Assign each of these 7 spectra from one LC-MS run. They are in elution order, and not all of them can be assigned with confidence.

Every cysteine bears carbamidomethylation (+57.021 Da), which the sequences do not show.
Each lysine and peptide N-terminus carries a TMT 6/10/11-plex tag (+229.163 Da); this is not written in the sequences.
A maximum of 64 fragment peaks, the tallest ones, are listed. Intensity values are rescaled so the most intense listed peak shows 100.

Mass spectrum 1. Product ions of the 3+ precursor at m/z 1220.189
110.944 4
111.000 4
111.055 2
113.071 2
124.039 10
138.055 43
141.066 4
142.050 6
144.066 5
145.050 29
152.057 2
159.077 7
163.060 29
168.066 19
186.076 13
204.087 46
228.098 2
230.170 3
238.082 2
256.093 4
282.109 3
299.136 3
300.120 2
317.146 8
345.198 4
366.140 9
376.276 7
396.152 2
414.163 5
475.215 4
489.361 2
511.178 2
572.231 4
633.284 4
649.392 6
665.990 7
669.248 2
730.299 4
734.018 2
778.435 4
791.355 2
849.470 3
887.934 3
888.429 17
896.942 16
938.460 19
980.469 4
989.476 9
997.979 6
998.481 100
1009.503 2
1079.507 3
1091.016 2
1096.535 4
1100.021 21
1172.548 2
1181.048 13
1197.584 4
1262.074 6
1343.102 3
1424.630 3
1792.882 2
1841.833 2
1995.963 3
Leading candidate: DNHTSCAECLK, glycosylated (about 1865 Da of glycan, composition uncertain), taking the precursor as the M+1 isotope peak
Certainty: probable, 90%
Peak identities:
110.944 4 none
111.000 4 none
111.055 2 none
113.071 2 none
124.039 10 none
138.055 43 ox HexNAc fragment
141.066 4 none
142.050 6 none
144.066 5 ox HexNAc fragment
145.050 29 none
152.057 2 none
159.077 7 none
163.060 29 none
168.066 19 ox HexNAc-2H2O
186.076 13 ox HexNAc-H2O
204.087 46 ox HexNAc
228.098 2 none
230.170 3 tag ion
238.082 2 none
256.093 4 none
282.109 3 none
299.136 3 none
300.120 2 none
317.146 8 none
345.198 4 b1
366.140 9 ox HexHexNAc
376.276 7 y1
396.152 2 none
414.163 5 none
475.215 4 none
489.361 2 y2
511.178 2 none
572.231 4 none
633.284 4 none
649.392 6 y3
665.990 7 Y1(3+)
669.248 2 none
730.299 4 none
734.018 2 none
778.435 4 y4
791.355 2 none
849.470 3 y5
887.934 3 none
888.429 17 none
896.942 16 Y0(2+)
938.460 19 none
980.469 4 none
989.476 9 none
997.979 6 none
998.481 100 Y1(2+)
1009.503 2 y6
1079.507 3 y7-NH3
1091.016 2 none
1096.535 4 y7
1100.021 21 Y2(2+)
1172.548 2 none
1181.048 13 Y3(2+)
1197.584 4 y8
1262.074 6 Y4(2+)
1343.102 3 Y5(2+)
1424.630 3 none
1792.882 2 Y0
1841.833 2 none
1995.963 3 Y1

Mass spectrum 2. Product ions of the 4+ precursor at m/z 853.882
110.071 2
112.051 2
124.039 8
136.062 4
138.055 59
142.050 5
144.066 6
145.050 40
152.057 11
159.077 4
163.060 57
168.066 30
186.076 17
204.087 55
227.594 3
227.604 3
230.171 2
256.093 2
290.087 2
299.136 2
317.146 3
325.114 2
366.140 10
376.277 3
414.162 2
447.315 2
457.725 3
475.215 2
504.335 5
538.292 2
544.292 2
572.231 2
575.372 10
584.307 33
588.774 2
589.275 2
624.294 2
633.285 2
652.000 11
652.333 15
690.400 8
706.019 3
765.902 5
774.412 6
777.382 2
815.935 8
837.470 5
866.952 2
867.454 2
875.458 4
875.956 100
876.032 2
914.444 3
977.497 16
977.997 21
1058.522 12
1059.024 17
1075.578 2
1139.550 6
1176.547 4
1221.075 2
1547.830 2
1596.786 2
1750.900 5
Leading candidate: NETHFDAGAK with an N-glycan of about 1865 Da, composition not settled
Certainty: probable, 90%
Peak identities:
110.071 2 Imm-H
112.051 2 none
124.039 8 none
136.062 4 none
138.055 59 ox HexNAc fragment
142.050 5 none
144.066 6 ox HexNAc fragment
145.050 40 none
152.057 11 none
159.077 4 none
163.060 57 none
168.066 30 ox HexNAc-2H2O
186.076 17 ox HexNAc-H2O
204.087 55 ox HexNAc
227.594 3 none
227.604 3 none
230.171 2 tag ion
256.093 2 none
290.087 2 none
299.136 2 none
317.146 3 none
325.114 2 none
366.140 10 ox HexHexNAc
376.277 3 y1
414.162 2 none
447.315 2 y2
457.725 3 none
475.215 2 none
504.335 5 y3
538.292 2 y8(2+)
544.292 2 none
572.231 2 none
575.372 10 y4
584.307 33 Y1(3+)
588.774 2 none
589.275 2 none
624.294 2 none
633.285 2 none
652.000 11 Y2(3+)
652.333 15 Y2(3+)+i
690.400 8 y5
706.019 3 Y3(3+)
765.902 5 none
774.412 6 Y0(2+)
777.382 2 none
815.935 8 none
837.470 5 y6
866.952 2 none
867.454 2 none
875.458 4 none
875.956 100 Y1(2+)
876.032 2 none
914.444 3 none
977.497 16 Y2(2+)
977.997 21 Y2(2+)+i
1058.522 12 Y3(2+)
1059.024 17 Y3(2+)+i
1075.578 2 y8
1139.550 6 Y4(2+)
1176.547 4 none
1221.075 2 none
1547.830 2 Y0
1596.786 2 none
1750.900 5 Y1

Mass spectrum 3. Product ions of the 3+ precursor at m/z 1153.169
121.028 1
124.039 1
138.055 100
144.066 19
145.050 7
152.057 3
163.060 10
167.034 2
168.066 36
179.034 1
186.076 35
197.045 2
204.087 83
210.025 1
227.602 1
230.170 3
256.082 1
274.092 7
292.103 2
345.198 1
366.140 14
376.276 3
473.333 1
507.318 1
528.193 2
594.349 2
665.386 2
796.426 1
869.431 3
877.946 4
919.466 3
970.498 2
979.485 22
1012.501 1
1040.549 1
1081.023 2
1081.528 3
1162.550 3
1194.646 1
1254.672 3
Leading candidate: DQGNVTDMASMK, glycosylated (about 1703 Da of glycan, composition uncertain)
Certainty: probable, 90%
Peak identities:
121.028 1 none
124.039 1 none
138.055 100 ox HexNAc fragment
144.066 19 ox HexNAc fragment
145.050 7 none
152.057 3 none
163.060 10 none
167.034 2 none
168.066 36 ox HexNAc-2H2O
179.034 1 none
186.076 35 ox HexNAc-H2O
197.045 2 none
204.087 83 ox HexNAc
210.025 1 none
227.602 1 none
230.170 3 tag ion
256.082 1 none
274.092 7 none
292.103 2 none
345.198 1 b1
366.140 14 ox HexHexNAc
376.276 3 y1
473.333 1 none
507.318 1 y2
528.193 2 ox Hex2HexNAc
594.349 2 y3
665.386 2 y4
796.426 1 y5
869.431 3 none
877.946 4 Y0(2+)
919.466 3 none
970.498 2 none
979.485 22 Y1(2+)
1012.501 1 y7
1040.549 1 none
1081.023 2 Y2(2+)
1081.528 3 Y2(2+)+i
1162.550 3 none
1194.646 1 none
1254.672 3 none

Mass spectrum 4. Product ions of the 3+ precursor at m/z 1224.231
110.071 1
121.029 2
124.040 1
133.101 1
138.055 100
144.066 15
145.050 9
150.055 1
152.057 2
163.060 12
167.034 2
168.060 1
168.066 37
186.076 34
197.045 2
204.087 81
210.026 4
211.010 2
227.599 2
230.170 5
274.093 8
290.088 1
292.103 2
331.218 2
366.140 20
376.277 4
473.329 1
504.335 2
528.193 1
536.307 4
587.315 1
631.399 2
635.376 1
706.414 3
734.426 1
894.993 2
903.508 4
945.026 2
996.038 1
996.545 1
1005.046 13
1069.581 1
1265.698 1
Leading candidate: TPVLNCSVAVCK with an N-glycan of about 1865 Da, composition not settled
Certainty: probable, 90%
Peak identities:
110.071 1 none
121.029 2 none
124.040 1 none
133.101 1 none
138.055 100 ox HexNAc fragment
144.066 15 ox HexNAc fragment
145.050 9 none
150.055 1 none
152.057 2 none
163.060 12 none
167.034 2 none
168.060 1 none
168.066 37 ox HexNAc-2H2O
186.076 34 ox HexNAc-H2O
197.045 2 none
204.087 81 ox HexNAc
210.026 4 none
211.010 2 none
227.599 2 none
230.170 5 tag ion
274.093 8 none
290.088 1 none
292.103 2 none
331.218 2 b1
366.140 20 ox HexHexNAc
376.277 4 y1
473.329 1 none
504.335 2 none
528.193 1 ox Hex2HexNAc
536.307 4 y2
587.315 1 none
631.399 2 none
635.376 1 y3
706.414 3 y4
734.426 1 none
894.993 2 none
903.508 4 Y0(2+)
945.026 2 none
996.038 1 none
996.545 1 none
1005.046 13 Y1(2+)
1069.581 1 none
1265.698 1 none

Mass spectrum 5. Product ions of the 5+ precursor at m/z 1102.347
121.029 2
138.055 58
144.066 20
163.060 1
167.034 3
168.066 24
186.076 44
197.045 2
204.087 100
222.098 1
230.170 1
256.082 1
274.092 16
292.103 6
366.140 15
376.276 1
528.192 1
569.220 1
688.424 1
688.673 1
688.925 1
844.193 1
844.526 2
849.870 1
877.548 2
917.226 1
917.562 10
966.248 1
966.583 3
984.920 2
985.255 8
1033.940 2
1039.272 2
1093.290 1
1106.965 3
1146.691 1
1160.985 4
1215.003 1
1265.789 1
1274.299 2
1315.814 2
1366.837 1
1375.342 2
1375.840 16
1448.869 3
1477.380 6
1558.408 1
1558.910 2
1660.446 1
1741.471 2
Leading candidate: unknown

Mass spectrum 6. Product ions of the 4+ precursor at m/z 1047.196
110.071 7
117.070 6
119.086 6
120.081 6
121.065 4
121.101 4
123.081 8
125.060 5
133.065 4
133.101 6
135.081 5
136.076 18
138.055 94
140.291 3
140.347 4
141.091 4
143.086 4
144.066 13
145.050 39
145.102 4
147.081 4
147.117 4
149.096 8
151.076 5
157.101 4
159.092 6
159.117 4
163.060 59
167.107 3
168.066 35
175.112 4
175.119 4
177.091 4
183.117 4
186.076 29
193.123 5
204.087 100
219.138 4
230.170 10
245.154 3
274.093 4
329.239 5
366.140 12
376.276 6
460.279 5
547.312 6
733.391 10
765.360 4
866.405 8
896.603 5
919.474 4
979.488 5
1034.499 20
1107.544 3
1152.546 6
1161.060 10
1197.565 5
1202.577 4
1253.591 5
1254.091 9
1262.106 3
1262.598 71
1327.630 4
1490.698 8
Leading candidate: VMSWWDYGYQITAMAN(HexNAc2Hex9)R
Certainty: probable, 90%
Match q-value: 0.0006
Peak identities:
110.071 7 none
117.070 6 none
119.086 6 none
120.081 6 none
121.065 4 none
121.101 4 none
123.081 8 none
125.060 5 none
133.065 4 none
133.101 6 none
135.081 5 none
136.076 18 Imm-Y
138.055 94 ox HexNAc fragment
140.291 3 none
140.347 4 none
141.091 4 none
143.086 4 none
144.066 13 ox HexNAc fragment
145.050 39 none
145.102 4 none
147.081 4 none
147.117 4 none
149.096 8 none
151.076 5 none
157.101 4 none
159.092 6 Imm-W
159.117 4 none
163.060 59 none
167.107 3 none
168.066 35 ox HexNAc-2H2O
175.112 4 none
175.119 4 y1
177.091 4 none
183.117 4 none
186.076 29 ox HexNAc-H2O
193.123 5 none
204.087 100 ox HexNAc
219.138 4 none
230.170 10 tag ion
245.154 3 none
274.093 4 none
329.239 5 b1
366.140 12 ox HexHexNAc
376.276 6 none
460.279 5 b2
547.312 6 b3
733.391 10 b4
765.360 4 none
866.405 8 none
896.603 5 none
919.474 4 b5
979.488 5 none
1034.499 20 b6
1107.544 3 none
1152.546 6 none
1161.060 10 Y0(2+)
1197.565 5 b7
1202.577 4 none
1253.591 5 none
1254.091 9 none
1262.106 3 none
1262.598 71 Y1(2+)
1327.630 4 none
1490.698 8 none

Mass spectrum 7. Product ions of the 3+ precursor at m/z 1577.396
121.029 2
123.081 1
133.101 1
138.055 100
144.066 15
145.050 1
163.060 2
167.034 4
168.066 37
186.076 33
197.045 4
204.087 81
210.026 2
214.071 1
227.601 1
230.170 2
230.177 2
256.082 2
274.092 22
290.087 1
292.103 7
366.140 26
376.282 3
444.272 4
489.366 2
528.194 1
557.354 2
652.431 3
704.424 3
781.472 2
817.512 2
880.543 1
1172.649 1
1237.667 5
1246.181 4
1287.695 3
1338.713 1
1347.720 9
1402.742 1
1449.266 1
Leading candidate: VDLFLNGTTEEYVEYLK, glycosylated (about 2239 Da of glycan, composition uncertain)
Certainty: probable, 90%
Peak identities:
121.029 2 none
123.081 1 none
133.101 1 none
138.055 100 ox HexNAc fragment
144.066 15 ox HexNAc fragment
145.050 1 none
163.060 2 none
167.034 4 none
168.066 37 ox HexNAc-2H2O
186.076 33 ox HexNAc-H2O
197.045 4 none
204.087 81 ox HexNAc
210.026 2 none
214.071 1 none
227.601 1 none
230.170 2 none
230.177 2 none
256.082 2 none
274.092 22 none
290.087 1 none
292.103 7 none
366.140 26 ox HexHexNAc
376.282 3 y1
444.272 4 b2
489.366 2 y2
528.194 1 ox Hex2HexNAc
557.354 2 b3
652.431 3 y3
704.424 3 b4
781.472 2 y4
817.512 2 b5
880.543 1 y5
1172.649 1 y7
1237.667 5 none
1246.181 4 Y0(2+)
1287.695 3 none
1338.713 1 none
1347.720 9 Y1(2+)
1402.742 1 y9
1449.266 1 Y2(2+)

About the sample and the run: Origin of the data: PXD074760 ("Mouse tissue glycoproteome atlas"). The material is from Mus musculus. RIPA lysis, acetone precipitation, reduction/alkylation, trypsin digestion, TMT11plex labelling per tissue (5 male, 5 female, pooled reference), ZIC-HILIC glycopeptide enrichment; nanoLC on Aurora column, Orbitrap Exploris 240, positive DDA, stepped HCD for glycopeptides. Sample details: strain: C57BL/6N; material: small intestine; extract: glycopeptide enriched (ZIC-HILIC); sex: 5 male and 5 female mice plus pooled reference in one TMT set. The protease used was trypsin. Instrument and fragmentation method: Orbitrap Exploris 240, HCD.